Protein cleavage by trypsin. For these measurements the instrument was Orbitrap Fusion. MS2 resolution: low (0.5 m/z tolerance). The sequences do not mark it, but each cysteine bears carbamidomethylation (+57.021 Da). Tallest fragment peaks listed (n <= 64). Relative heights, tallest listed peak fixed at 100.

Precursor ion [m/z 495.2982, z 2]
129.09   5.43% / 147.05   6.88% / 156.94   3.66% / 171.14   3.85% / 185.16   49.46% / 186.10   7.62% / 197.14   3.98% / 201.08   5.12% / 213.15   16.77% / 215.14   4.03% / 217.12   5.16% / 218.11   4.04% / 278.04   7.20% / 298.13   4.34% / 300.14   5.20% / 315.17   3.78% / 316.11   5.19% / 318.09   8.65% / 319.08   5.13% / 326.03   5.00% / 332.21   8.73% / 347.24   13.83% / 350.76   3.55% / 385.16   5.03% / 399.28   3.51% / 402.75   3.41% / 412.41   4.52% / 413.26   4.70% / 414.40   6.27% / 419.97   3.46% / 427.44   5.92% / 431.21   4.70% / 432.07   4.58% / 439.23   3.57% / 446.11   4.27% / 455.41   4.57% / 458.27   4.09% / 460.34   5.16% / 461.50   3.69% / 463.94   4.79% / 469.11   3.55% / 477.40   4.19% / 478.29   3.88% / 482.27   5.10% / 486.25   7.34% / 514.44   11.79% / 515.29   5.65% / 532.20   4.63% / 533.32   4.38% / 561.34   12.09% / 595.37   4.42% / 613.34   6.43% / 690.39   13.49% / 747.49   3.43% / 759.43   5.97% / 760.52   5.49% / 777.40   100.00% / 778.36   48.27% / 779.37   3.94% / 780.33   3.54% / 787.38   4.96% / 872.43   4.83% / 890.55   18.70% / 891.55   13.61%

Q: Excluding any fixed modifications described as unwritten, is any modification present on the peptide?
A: No, none to report.

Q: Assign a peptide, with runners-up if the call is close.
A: VLSETITVK (confident)

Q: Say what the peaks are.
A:
147.05: y1
347.24: y3
460.34: y4
561.34: y5
690.39: y6
777.40: y7
890.55: y8
213.15: b2
300.14: b3
129.09: y1-H2O
759.43: y7-H2O
872.43: y8-H2O
185.16: a2
778.36: y7 iso1
891.55: y8 iso1

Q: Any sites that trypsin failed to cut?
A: Zero.

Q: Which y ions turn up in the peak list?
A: y1, y3, y4, y5, y6, y7 and y8.

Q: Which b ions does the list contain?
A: b2 and b3.

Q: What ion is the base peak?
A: The signal at m/z 777.40 is annotated y7: the last 7 residues (SETITVK), charge 1+.